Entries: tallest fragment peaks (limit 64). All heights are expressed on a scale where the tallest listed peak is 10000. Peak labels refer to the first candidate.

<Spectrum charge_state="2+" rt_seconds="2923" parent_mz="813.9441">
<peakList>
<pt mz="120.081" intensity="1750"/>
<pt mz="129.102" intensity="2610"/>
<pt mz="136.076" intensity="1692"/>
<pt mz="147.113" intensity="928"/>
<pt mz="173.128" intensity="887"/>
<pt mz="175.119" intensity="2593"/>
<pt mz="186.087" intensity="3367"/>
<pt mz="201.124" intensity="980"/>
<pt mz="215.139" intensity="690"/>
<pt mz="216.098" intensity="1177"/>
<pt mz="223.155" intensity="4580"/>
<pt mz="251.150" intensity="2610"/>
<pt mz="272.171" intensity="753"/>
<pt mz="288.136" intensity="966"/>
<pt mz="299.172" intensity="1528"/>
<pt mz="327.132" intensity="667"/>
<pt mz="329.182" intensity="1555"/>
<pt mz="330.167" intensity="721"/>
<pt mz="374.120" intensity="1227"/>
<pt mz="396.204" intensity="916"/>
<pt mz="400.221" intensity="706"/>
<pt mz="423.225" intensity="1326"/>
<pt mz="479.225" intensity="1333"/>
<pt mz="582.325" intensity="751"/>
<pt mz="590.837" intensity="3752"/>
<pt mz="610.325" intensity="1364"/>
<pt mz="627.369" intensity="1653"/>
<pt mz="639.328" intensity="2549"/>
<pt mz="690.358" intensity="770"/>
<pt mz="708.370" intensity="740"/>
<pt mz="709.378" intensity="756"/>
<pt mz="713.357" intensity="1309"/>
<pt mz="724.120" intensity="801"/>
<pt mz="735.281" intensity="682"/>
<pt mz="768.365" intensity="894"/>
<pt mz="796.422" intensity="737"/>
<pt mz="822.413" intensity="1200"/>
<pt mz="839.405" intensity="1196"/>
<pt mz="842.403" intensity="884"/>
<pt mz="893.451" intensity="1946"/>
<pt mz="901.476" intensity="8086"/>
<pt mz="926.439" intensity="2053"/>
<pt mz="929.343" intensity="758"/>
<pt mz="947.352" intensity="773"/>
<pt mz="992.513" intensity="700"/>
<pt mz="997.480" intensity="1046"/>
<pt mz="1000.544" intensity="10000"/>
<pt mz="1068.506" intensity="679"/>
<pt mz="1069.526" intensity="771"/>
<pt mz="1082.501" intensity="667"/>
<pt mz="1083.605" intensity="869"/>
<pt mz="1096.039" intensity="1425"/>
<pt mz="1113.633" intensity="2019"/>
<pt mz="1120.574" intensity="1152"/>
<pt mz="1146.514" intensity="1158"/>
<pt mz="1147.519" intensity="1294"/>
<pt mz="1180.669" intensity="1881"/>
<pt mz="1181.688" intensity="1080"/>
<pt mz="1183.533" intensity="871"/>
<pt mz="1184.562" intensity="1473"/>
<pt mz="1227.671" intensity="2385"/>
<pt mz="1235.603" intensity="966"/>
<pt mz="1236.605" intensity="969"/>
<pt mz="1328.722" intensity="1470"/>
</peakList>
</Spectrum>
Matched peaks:
175.119,y1
272.171,y2
901.476,y9
1000.544,y10
1113.633,y11
1227.671,y12
1328.722,y13
186.087,b2
299.172,b3
400.221,b4
610.325,b6-NH3
796.422,b8-NH3
329.182,int. LTN
Candidate peptides:
#1 GQLTNIVSPTAATTPR, 99%
Modified residues: none
Chemical formula: C69H119N21O24
Explained intensity: 36%
Cleavages seen: 8 of 15
Order not shown by the fragments: G1-Q2, S8-T14

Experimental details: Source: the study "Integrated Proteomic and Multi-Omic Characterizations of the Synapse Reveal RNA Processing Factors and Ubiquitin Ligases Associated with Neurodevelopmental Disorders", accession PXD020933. The study's record names Homo sapiens and Mus musculus. Sample conditions: strain: hiPSC-derived induced neurons; material: induced neurons; time: 3 weeks; extract: postsynaptic density fraction. The protein sample was treated with trypsin for digestion. Recorded with HCD fragmentation (instrument: Q Exactive).